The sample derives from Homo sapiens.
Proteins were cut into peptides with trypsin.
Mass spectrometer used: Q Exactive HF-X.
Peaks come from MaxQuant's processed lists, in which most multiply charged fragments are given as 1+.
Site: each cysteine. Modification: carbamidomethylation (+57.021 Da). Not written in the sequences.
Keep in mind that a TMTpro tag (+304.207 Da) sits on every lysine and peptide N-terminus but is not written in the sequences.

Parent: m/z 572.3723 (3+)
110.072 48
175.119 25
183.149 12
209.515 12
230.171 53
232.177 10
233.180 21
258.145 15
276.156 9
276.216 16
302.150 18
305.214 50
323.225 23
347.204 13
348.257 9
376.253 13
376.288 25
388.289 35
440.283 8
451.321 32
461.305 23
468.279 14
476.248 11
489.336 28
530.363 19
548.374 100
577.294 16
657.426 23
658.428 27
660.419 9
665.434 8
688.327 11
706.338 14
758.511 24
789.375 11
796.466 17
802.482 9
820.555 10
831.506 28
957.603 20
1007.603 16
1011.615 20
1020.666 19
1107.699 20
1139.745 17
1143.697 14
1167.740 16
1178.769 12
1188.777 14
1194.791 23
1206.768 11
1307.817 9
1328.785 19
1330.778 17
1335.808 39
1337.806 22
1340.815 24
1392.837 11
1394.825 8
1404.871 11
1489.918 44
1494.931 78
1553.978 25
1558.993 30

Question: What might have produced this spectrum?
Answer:
1. YGKPIPK: 95%

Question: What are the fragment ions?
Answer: {"305.214": "intact tag", "440.283": "a1", "451.321": "y1", "468.279": "b1", "530.363": "y2-H2O", "548.374": "y2", "758.511": "y4", "957.603": "b3", "1139.745": "a5", "1167.740": "b5"}

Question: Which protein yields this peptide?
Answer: Protein phosphatase Mn(2+)-dependent 1K (PPM1K, Q8N3J5), residues 83 to 89.

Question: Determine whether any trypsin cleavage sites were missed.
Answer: None.

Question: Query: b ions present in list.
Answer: b1, b3 and b5.